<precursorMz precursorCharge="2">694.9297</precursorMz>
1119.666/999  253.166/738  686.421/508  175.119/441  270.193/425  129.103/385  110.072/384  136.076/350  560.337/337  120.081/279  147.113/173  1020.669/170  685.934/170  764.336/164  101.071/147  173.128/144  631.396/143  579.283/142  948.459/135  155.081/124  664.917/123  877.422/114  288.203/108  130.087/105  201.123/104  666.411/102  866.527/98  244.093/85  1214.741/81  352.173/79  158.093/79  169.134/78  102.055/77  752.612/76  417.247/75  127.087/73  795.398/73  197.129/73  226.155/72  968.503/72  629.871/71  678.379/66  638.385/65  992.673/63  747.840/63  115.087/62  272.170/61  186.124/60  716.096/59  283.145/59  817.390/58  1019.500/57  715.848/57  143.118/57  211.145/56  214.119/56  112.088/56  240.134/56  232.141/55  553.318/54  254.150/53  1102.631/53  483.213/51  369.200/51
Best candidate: LRPGVSILALHGR, 99%
Theoretical neutral mass: 1387.8412 Da
Explained intensity: 56%
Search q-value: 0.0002
From protein: Probable ATP-dependent RNA helicase DDX10 (DDX10, Q13206)
Position in protein: 336-348
Protein's organism: Homo sapiens
Measured neutral mass: 1387.845 Da
Peak assignments:
1119.666,y11
253.166,b2-NH3
686.421,precursor-NH3^2+
175.119,y1
270.193,b2
110.072,Imm-H
560.337,y11^2+
1020.669,b10
173.128,int. SI-CO
155.081,int. PG
201.123,int. SI
666.411,y6
866.527,y8
1214.741,b12
352.173,y3-NH3
158.093,y1-NH3
127.087,int. PG-CO
629.871,y12-NH3^2+
638.385,y12^2+
112.088,Imm-R-NH3
232.141,y2
553.318,y5
254.150,int. PGV
1102.631,y11-NH3
369.200,y3

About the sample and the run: This sample is of Homo sapiens origin. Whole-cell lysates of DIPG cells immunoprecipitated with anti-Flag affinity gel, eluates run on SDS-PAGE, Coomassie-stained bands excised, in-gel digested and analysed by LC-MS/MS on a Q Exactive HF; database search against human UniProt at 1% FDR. Recorded for this sample: material: anti-Flag immunoprecipitate from whole-cell lysate; extract: Flag affinity pull-down, SDS-PAGE gel bands. The proteins had been digested by trypsin. The fragmentation method was HCD, and the measurements were made on Q Exactive HF.